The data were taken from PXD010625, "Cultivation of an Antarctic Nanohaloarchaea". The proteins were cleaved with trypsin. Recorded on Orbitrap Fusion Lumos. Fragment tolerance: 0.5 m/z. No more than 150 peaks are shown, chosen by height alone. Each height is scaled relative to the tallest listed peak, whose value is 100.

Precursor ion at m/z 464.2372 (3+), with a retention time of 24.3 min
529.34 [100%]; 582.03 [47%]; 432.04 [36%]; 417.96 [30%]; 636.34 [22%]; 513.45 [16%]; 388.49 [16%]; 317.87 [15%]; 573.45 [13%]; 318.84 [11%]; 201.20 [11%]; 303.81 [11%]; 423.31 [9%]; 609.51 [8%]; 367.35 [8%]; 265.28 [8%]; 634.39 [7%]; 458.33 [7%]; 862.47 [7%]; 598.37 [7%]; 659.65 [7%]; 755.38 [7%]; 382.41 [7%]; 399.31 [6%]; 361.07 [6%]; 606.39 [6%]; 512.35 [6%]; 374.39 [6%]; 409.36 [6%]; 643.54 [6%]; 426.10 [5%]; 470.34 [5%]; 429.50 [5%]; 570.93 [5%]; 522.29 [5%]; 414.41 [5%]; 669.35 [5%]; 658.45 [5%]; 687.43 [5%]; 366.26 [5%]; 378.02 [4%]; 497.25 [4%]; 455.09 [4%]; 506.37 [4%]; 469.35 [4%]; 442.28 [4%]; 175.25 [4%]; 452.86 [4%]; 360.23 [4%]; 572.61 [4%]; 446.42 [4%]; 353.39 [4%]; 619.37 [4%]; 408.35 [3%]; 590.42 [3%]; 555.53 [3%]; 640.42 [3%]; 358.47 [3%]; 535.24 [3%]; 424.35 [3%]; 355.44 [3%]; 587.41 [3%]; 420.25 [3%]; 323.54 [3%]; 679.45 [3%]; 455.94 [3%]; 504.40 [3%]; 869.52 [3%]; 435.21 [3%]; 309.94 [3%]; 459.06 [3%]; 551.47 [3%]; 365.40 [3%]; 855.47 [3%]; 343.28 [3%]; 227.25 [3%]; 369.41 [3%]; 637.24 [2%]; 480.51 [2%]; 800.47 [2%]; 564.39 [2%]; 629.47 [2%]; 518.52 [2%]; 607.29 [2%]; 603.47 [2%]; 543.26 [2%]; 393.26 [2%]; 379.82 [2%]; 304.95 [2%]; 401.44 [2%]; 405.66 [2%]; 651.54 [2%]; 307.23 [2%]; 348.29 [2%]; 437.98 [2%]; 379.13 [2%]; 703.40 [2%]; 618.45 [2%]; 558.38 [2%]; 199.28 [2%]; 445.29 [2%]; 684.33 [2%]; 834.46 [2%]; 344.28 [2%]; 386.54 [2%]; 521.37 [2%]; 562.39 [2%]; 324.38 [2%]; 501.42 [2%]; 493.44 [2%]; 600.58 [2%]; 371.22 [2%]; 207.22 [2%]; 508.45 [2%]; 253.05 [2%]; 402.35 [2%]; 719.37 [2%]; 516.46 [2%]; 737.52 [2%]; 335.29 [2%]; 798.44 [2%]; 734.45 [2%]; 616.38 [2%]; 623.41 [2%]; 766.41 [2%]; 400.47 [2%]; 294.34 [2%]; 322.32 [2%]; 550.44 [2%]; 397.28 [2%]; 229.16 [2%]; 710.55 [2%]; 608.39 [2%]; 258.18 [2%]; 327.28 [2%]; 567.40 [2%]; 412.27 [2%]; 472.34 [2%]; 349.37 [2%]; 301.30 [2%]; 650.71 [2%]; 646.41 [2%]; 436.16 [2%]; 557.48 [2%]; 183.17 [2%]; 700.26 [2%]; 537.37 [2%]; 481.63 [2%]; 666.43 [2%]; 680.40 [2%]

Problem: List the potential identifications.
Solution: DLHRNPEPAWR
How sure: 0.99

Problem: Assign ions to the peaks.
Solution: 529.34 -> y4; 755.38 -> y6; 869.52 -> y7; 513.45 -> y8++; 582.03 -> y9++; 388.49 -> y9+++; 366.26 -> b3; 522.29 -> b4; 636.34 -> b5; 862.47 -> b7; 432.04 -> b7++; 201.20 -> a2; 637.24 -> b5 iso1

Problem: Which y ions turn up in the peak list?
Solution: y4, y6, y7, y8 and y9.

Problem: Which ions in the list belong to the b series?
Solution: b3, b4, b5 and b7.

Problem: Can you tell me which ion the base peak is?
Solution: m/z 529.34 is labelled y4, which refers to the last 4 residues (PAWR), charge 1+.